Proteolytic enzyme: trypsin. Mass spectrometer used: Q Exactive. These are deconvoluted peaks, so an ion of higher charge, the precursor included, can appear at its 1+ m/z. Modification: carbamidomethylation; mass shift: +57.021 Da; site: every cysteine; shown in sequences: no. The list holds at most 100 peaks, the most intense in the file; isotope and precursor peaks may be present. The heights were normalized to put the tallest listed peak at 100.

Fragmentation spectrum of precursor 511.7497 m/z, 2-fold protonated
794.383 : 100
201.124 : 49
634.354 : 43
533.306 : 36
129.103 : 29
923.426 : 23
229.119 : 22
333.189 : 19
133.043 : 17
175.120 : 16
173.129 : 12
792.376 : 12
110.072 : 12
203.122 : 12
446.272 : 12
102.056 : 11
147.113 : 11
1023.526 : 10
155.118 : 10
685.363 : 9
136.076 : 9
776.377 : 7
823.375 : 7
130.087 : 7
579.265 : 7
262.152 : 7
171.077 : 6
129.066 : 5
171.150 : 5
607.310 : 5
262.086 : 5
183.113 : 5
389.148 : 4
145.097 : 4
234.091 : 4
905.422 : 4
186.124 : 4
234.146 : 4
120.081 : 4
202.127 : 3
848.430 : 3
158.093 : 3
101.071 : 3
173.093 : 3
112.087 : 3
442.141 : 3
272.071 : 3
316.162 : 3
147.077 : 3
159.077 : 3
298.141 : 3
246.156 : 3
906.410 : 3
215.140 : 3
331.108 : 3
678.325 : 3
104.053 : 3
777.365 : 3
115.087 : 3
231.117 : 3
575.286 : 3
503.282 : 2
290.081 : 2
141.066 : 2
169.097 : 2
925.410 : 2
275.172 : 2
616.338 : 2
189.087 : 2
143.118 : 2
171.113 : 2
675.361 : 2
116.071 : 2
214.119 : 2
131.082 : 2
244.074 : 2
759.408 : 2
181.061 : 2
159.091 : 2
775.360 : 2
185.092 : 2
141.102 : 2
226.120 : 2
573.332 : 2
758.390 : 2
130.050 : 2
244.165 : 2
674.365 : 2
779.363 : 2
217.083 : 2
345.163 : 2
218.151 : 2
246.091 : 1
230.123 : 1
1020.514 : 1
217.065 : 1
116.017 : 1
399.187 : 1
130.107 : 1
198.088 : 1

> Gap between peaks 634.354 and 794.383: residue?
Spacing 160.029 -> cysteine (C) with carbamidomethylation, residue mass 160.031.

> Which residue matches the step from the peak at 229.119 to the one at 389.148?
They sit 160.029 apart, and that matches cysteine (C) with carbamidomethylation (residue mass 160.031).

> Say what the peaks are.
ion	m/z
y1 +R	175.12
y2 +S	262.15
y3 +A	333.19
y4 +I	446.27
y5 +S	533.31
y6 +T	634.35
y7 +C	794.38
y8 +E	923.43
b2 +VE	229.12
b3 +C	389.15
y1-NH3	158.09
y3-NH3	316.16
y6-H2O	616.34
y7-H2O	776.38
y7-NH3	777.37
y8-H2O	905.42
a2	201.12
int. AS-CO	131.08
int. AS-H2O	141.07
int. AS	159.08
int. TS-H2O	171.08
int. TS	189.09
int. CT-CO	234.09
int. CT-H2O	244.07
int. CT	262.09
int. EC-H2O	272.07
int. EC	290.08
imm E	102.06
imm R-NH3	112.09
imm C(cam)	133.04
a2 iso1	202.13
b2 iso1	230.12

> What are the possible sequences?
VECTSIASR
Confidence: 0.99

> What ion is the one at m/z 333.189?
That peak, m/z 333.189, is y3: the last 3 residues (ASR), charge 1+.

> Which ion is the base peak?
That's y7 at m/z 794.383, in other words the last 7 residues (CTSIASR), charge 1+.